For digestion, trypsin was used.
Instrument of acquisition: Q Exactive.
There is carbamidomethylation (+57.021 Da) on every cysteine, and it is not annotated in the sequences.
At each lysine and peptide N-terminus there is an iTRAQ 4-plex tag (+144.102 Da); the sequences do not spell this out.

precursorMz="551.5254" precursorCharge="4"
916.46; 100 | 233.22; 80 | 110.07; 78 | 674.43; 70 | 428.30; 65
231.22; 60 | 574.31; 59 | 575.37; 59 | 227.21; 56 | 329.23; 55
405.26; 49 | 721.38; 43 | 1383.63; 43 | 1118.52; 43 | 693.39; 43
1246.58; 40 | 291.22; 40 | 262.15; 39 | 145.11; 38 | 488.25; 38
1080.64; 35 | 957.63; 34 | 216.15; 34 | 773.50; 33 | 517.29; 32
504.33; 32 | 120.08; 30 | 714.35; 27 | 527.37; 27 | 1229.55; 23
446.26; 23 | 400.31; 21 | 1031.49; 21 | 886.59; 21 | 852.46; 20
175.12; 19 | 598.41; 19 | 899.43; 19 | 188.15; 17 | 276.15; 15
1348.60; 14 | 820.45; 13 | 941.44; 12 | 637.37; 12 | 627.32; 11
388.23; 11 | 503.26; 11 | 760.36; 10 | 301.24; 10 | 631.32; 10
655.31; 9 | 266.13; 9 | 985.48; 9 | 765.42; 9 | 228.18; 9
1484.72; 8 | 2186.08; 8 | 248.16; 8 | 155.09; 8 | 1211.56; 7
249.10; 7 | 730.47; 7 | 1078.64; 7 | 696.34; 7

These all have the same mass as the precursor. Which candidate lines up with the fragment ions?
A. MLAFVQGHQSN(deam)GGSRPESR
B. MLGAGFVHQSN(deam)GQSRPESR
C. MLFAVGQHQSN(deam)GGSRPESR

Which one? B, MLGAGFVHQSN(deam)GQSRPESR. How many b and y ions does each candidate match? 4 for A, 14 for B and 4 for C.

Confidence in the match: near certain, 99%
Annotation:
mz,ion
175.12,y1
262.15,y2
488.25,y4
916.46,y8
1031.49,y9
1118.52,y10
1246.58,y11
1383.63,y12
276.15,b1
446.26,b3
517.29,b4
574.31,b5
721.38,b6
820.45,b7
627.32,y5-NH3
714.35,y6-NH3
899.43,y8-NH3
1229.55,y11-NH3
248.16,a1
110.07,imm(H)
120.08,imm(F)
145.11,intact tag